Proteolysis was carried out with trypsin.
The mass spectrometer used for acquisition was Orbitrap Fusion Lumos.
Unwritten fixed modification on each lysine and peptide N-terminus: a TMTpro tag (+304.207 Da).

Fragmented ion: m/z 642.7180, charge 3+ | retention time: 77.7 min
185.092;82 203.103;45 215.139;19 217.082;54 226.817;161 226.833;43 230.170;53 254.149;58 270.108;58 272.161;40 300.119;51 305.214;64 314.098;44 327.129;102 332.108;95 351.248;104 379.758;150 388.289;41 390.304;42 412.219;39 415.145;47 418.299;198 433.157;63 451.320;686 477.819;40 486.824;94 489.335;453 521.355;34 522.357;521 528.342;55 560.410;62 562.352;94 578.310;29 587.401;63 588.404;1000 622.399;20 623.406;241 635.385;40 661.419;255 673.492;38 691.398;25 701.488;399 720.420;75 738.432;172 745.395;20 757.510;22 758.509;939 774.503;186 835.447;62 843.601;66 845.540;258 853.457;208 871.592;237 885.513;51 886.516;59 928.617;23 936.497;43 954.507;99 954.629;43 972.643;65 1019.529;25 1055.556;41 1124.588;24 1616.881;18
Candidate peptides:
1. IAVIGLTTDDTAK | low
2. IAVLGLTTDDTAK | very low
The sequence fits with Ile and with Leu.
Identified fragments (first sequence): 451.320 -> y1; 522.357 -> y2; 623.406 -> y3; 738.432 -> y4; 853.457 -> y5; 954.507 -> y6; 1055.556 -> y7; 418.299 -> b1; 489.335 -> b2; 588.404 -> b3; 701.488 -> b4; 758.509 -> b5; 871.592 -> b6; 972.643 -> b7; 720.420 -> y4-H2O; 835.447 -> y5-H2O; 936.497 -> y6-H2O; 954.629 -> b7-H2O; 390.304 -> a1; 560.410 -> a3; 673.492 -> a4; 843.601 -> a6; 185.092 -> int. TT-H2O; 203.103 -> int. TT; 215.139 -> int. LT; 217.082 -> int. TD; 254.149 -> int. GLT-H2O; 272.161 -> int. GLT; 314.098 -> int. TDD-H2O; 332.108 -> int. TDD; 433.157 -> int. TTDD; 305.214 -> intact tag